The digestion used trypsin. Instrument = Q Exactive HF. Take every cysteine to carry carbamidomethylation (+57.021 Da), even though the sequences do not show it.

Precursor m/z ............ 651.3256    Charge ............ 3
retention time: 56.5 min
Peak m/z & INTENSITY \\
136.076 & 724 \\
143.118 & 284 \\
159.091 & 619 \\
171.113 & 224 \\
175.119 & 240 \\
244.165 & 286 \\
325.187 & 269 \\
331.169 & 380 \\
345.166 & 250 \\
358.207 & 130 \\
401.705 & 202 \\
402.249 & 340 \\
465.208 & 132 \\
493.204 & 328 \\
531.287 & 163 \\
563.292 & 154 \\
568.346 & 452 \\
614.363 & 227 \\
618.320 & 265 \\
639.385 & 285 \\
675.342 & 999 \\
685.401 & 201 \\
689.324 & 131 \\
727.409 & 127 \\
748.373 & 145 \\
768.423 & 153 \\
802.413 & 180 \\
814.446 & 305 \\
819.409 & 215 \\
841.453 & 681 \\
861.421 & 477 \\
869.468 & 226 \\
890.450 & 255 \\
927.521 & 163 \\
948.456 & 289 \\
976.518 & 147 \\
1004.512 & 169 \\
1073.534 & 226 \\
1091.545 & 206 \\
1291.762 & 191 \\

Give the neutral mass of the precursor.
That works out to 1950.955 Da: (m/z − 1.00728) × 3.

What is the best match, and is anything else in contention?
ALRLDTGNYSWGSEGVAR
Match probability: 0.99

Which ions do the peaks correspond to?
136.076 [imm(Y)]; 159.091 [imm(W)]; 175.119 [y1]; 402.249 [y4]; 531.287 [y5]; 618.320 [y6]; 675.342 [y7]; 727.409 [b7]; 841.453 [b8]; 861.421 [y8]; 948.456 [y9]; 976.518 [a9]; 1004.512 [b9]; 1073.534 [b10-H2O]; 1091.545 [b10]
Probable second peptide in the scan: VAPEEHPVLLTEAPLNPK [z=3] - 171.113 [b2]; 244.165 [y2]; 358.207 [y3]; 568.346 [y5]; 639.385 [y6]; 768.423 [y7]; 869.468 [y8]; 1291.762 [y12]